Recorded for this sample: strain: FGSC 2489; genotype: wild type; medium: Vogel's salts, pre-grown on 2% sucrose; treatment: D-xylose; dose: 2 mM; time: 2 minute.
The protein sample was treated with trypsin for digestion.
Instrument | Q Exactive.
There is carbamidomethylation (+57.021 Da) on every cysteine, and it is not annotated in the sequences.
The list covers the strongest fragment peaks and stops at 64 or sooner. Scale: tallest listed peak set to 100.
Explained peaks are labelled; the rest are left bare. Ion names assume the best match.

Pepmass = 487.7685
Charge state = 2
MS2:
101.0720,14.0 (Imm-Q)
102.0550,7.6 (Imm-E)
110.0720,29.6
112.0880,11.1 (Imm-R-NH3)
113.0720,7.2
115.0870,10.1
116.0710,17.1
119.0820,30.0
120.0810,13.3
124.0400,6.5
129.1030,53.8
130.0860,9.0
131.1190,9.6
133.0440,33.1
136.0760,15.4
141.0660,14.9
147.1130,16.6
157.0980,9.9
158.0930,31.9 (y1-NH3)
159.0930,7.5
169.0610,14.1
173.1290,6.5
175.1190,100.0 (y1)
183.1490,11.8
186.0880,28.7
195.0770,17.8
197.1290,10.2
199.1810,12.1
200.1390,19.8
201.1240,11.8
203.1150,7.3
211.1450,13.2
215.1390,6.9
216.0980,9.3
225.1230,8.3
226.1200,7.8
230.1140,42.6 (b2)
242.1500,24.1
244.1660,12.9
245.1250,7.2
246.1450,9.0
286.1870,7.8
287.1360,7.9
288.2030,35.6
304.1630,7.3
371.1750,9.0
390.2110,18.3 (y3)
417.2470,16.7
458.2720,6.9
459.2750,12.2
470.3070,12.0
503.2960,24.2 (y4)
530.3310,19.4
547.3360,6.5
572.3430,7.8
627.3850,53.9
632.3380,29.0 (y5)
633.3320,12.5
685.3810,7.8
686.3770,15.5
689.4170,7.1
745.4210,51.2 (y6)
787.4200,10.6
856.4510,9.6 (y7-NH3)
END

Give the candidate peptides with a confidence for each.
TQIELSQR [near certain, 99%]

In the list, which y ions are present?
y1, y3, y4, y5 and y6.

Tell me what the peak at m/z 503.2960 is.
The peak at m/z 503.2960 is y4: the last 4 residues (LSQR), charge 1+.